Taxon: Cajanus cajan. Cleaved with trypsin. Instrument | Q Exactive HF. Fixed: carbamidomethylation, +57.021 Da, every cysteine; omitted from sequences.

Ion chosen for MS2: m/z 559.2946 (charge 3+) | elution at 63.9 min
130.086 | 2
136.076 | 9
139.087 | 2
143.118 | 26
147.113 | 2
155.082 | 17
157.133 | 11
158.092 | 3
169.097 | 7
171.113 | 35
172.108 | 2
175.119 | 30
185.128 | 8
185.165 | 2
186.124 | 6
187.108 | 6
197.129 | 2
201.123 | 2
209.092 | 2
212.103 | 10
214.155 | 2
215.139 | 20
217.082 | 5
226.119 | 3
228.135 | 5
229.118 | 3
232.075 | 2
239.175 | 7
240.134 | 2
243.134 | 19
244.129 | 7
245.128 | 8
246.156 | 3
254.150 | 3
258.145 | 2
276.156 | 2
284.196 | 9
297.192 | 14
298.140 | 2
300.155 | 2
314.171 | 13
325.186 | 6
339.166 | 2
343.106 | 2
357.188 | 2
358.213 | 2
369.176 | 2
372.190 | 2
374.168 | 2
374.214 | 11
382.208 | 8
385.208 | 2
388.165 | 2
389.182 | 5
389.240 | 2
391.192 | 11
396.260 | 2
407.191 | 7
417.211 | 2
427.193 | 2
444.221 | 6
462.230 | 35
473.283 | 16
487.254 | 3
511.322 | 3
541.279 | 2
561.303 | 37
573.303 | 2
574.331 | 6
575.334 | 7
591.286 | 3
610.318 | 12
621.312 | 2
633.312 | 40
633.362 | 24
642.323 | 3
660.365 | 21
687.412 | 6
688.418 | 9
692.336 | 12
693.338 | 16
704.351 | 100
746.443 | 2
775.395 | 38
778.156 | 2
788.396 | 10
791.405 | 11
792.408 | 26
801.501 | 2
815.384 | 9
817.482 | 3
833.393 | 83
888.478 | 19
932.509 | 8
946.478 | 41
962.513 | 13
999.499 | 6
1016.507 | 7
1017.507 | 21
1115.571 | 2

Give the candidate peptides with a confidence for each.
DKYPGVQIDVVASER
Assignment confidence: 99%
Lower-ranked matches: -

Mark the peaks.
136.076 imm(Y), 158.092 y(1)-NH3, 175.119 y(1), 226.119 b(2)-H2O, 240.134 internal VAS-H2O, 244.129 b(2), 254.150 internal PGV, 258.145 internal VAS, 314.171 internal DVV, 374.168 y(3)-NH3, 382.208 internal PGVQ, 385.208 internal DVVA, 389.182 b(3)-H2O, 391.192 y(3), 407.191 b(3), 417.211 internal YPGV, 444.221 y(4)-H2O, 462.230 y(4), 561.303 y(5), 610.318 internal PGVQID, 642.323 b(6)-H2O, 660.365 y(6), 775.395 y(7), 788.396 b(7), 888.478 y(8), 999.499 y(9)-NH3, 1016.507 b(9), 1115.571 b(10)
Apparently also in the isolation window: VALEACVQAR (2+, m/z 558.79): 171.113 b(2), 246.156 y(2), 284.196 b(3), 374.214 y(3), 473.283 y(4), 633.312 y(5), 704.351 y(6), 833.393 y(7), 946.478 y(8), 1017.507 y(9)